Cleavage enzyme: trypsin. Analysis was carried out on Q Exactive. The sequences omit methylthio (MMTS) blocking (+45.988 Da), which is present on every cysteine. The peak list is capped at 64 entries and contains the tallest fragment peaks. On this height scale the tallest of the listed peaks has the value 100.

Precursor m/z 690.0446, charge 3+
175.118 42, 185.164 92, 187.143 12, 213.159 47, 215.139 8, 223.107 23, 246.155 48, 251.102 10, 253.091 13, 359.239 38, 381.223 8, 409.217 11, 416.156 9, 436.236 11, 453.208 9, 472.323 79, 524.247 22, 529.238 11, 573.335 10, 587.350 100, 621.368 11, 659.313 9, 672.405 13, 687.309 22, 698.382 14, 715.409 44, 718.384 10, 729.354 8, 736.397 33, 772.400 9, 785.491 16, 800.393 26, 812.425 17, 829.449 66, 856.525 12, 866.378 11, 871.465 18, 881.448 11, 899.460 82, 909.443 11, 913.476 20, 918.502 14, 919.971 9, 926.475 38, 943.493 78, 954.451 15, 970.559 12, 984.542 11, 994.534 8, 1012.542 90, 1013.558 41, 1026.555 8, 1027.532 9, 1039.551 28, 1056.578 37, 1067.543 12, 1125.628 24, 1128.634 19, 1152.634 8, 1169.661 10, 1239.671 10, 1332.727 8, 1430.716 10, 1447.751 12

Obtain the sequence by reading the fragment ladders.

The 3+ precursor at m/z 690.0446 corresponds to a neutral mass of 2067.112 Da.

The y series is read from the C-terminus and starts from water plus a proton (19.018):
y1 175.118: +156.100 = R
y2 246.155: +71.037 = A
y3 359.239: +113.084 = L/I
y4 472.323: +113.084 = L/I
y5 587.350: +115.027 = D
y6 715.409: +128.059 = Q
y7 829.449: +114.040 = N
y8 943.493: +114.044 = N
y9 1056.578: +113.085 = L/I
y10 1169.661: +113.083 = L/I
y11 1332.727: +163.066 = Y
y12 1447.751: +115.024 = D
From the final y ion to the full peptide (MH+): 620.37 = residues left unassigned

b series | from N-terminus | start H+ (1.007):
b2 213.159: +212.152 = maybe L/I + V; order not shown
b? 621.368: +408.209 = residues left unassigned
b? 736.397: +115.029 = D
b? 899.460: +163.063 = Y
b? 1012.542: +113.082 = L/I
b? 1125.628: +113.086 = L/I
b? 1239.671: +114.043 = N

So far the sequence reads [212.152][408.209]DYLLNNQDLLAR, with masses in place of the unread parts. Read L as L or I.

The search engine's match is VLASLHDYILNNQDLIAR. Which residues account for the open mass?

VL weighs 212.152, for the gap of 212.152.
ASLH weighs 408.212, for the gap of 408.209.
The whole peptide comes to 2067.111 Da, against 2067.112 measured.

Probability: 99%
Explained peaks:
175.118 y1
185.164 a2
213.159 b2
246.155 y2
253.091 int HD
359.239 y3
409.217 int ASLH
416.156 int HDY
453.208 int SLHD
472.323 y4
529.238 int LHDY
587.350 y5
621.368 b6
698.382 y6-NH3
715.409 y6
718.384 b7-H2O
736.397 b7
812.425 y7-NH3
829.449 y7
871.465 a8
881.448 b8-H2O
899.460 b8
919.971 y16-NH3(2+)
926.475 y8-NH3
943.493 y8
984.542 a9
994.534 b9-H2O
1012.542 b9
1039.551 y9-NH3
1056.578 y9
1125.628 b10
1152.634 y10-NH3
1169.661 y10
1239.671 b11
1332.727 y11
1430.716 y12-NH3
1447.751 y12